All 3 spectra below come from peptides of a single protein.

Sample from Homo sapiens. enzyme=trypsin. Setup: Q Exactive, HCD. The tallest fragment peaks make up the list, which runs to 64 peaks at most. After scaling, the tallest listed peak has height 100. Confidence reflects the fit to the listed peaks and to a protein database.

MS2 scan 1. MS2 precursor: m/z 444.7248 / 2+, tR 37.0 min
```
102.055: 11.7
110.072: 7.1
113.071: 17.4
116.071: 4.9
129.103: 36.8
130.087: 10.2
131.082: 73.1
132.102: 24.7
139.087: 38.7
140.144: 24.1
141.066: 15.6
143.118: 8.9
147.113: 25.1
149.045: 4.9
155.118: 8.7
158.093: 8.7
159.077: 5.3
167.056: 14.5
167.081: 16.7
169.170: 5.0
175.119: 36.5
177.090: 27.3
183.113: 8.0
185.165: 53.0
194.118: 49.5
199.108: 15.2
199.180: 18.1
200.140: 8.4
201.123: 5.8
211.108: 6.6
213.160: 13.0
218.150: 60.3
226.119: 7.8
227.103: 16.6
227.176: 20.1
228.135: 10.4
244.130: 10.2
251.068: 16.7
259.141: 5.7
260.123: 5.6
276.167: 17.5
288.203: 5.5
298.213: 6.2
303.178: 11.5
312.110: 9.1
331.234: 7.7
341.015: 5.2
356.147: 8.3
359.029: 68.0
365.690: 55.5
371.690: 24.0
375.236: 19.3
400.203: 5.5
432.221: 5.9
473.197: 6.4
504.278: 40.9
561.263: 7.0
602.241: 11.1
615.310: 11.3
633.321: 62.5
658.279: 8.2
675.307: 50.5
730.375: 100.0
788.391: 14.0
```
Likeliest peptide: (+57.02)-TPEEVTR
Est. probability: 0.90
Matched peaks:
102.055 immonium E
131.082 a1
158.093 y1-NH3
159.077 b1
175.119 y1
228.135 a2
244.130 y4-NH3²⁺
259.141 y2-NH3
276.167 y2
356.147 internal PEE
365.690 y6²⁺
375.236 y3
504.278 y4
615.310 y5-H2O
633.321 y5
730.375 y6

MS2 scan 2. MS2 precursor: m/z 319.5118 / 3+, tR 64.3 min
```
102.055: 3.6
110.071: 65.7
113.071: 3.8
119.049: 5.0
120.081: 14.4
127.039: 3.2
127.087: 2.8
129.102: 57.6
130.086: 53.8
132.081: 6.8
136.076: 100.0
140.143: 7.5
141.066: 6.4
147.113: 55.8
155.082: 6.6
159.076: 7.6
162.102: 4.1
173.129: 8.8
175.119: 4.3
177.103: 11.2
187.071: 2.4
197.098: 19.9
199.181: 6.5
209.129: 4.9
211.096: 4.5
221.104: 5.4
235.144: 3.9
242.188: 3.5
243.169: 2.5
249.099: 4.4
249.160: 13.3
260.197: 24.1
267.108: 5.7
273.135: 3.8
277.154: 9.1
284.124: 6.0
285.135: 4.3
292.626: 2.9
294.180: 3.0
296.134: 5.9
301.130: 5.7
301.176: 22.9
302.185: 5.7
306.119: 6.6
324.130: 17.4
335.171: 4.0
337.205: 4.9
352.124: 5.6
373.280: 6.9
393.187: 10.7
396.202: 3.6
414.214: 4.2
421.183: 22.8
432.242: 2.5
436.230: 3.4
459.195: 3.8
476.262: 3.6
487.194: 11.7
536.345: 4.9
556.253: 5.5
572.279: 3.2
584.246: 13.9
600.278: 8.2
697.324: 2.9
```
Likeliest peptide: PGEHYILK
Est. probability: 0.99
Matched peaks:
102.055 immonium E
110.071 immonium H
127.087 a2
129.102 y1-H2O
130.086 y1-NH3
136.076 immonium Y
147.113 y1
155.082 b2
159.076 internal GE-CO
187.071 internal GE
211.096 b4²⁺
242.188 y2-H2O
243.169 y2-NH3
249.099 internal EH-H2O
249.160 internal YI-CO
260.197 y2
267.108 internal EH
273.135 internal HY-CO
277.154 internal YI
284.124 b3
292.626 b5²⁺
301.130 internal HY
306.119 internal GEH-H2O
324.130 internal GEH
337.205 y5²⁺
373.280 y3
393.187 a4
414.214 internal HYI
421.183 b4
487.194 internal GEHY
536.345 y4
556.253 a5
584.246 b5
697.324 b6

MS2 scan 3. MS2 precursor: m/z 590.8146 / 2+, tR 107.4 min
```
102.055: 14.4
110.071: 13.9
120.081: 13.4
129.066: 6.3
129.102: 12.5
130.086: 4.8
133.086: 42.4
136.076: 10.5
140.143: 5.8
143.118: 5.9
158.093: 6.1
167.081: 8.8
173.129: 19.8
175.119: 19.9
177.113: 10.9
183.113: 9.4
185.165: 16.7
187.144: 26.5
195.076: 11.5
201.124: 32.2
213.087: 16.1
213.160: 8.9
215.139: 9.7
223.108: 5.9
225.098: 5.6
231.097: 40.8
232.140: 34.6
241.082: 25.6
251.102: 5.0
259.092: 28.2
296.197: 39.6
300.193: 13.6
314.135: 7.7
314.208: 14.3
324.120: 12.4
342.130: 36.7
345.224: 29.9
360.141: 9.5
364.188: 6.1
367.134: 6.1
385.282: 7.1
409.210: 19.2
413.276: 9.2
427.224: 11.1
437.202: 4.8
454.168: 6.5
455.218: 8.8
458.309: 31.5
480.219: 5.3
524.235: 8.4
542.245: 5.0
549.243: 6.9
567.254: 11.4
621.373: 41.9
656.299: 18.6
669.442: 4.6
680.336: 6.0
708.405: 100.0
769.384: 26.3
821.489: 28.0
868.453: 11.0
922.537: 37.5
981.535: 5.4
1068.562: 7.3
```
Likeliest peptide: EETLSYLLGR
Est. probability: 0.99
Matched peaks:
102.055 a1
136.076 immonium Y
158.093 y1-NH3
173.129 internal LS-CO
175.119 y1
183.113 internal LS-H2O
187.144 internal TL-CO
201.124 internal LS
215.139 internal TL
223.108 internal SY-CO
231.097 a2
232.140 y2
241.082 b2-H2O
251.102 internal SY
259.092 b2
342.130 b3-H2O
345.224 y3
360.141 b3
364.188 internal LSY
455.218 b4-H2O
458.309 y4
542.245 b5-H2O
621.373 y5
708.405 y6
821.489 y7
922.537 y8

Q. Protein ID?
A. Arginase-1 (ARG1, P05089).

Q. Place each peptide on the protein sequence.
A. PGEHYILK (184-191), EETLSYLLGR (213-222), TPEEVTR (285-291).

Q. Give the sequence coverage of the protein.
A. A total of 25 of 322 residues (8%).